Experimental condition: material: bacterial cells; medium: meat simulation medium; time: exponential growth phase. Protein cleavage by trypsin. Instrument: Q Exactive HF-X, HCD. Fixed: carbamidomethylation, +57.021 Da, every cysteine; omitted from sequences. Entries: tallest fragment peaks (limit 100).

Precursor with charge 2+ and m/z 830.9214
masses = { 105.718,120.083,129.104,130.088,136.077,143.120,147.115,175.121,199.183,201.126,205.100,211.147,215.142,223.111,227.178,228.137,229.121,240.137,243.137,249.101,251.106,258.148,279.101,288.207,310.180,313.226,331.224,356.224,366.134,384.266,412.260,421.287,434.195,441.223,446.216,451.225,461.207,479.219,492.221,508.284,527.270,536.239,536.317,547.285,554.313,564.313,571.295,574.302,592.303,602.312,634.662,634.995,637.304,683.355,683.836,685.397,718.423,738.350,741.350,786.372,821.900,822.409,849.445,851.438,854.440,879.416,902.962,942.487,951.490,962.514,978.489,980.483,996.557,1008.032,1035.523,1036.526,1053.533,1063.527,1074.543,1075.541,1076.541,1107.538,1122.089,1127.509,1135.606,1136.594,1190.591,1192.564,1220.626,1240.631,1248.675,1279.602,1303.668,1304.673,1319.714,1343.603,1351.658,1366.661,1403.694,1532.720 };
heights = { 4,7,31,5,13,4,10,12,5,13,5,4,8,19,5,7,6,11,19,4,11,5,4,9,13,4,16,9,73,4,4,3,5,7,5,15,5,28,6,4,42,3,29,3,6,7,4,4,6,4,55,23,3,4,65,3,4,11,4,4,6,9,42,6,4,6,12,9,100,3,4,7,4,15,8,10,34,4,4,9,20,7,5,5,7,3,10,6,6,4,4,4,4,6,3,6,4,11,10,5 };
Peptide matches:
1. KEYDESLLELMYK 90%
Formula: C75H117N15O25S | Calculated mass: 1659.8066 Da | Precursor error: +13.0 ppm | Explained intensity: 14% | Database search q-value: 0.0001 | Protein match: YaaL family protein (RAK27_12065, A0AAW9K4B4) | Position in protein: 13-25 | Neutral mass: 1659.828 Da
Fragment matches: {"129.104": "y1-H2O+", "130.088": "y1-NH3+", "136.077": "imm Y", "147.115": "y1+", "240.137": "b2-H2O+", "258.148": "b2+", "310.180": "y2+", "441.223": "y3+", "536.239": "b4+", "554.313": "y4+", "683.355": "y5+", "822.409": "precursor-NH3++", "978.489": "b8+", "996.557": "y8+", "1107.538": "b9+", "1220.626": "b10+", "1240.631": "y10+", "1351.658": "b11+", "1403.694": "y11+"}
Likely co-fragmented peptide: FGISEM[+15.9949]EITDEAFR, charge 2, m/z 830.89; its peaks: y1+ 175.121, b2+ 205.100, y5+ 637.304, y6+ 738.350, y7+ 851.438, y8+ 980.483, y11+ 1343.603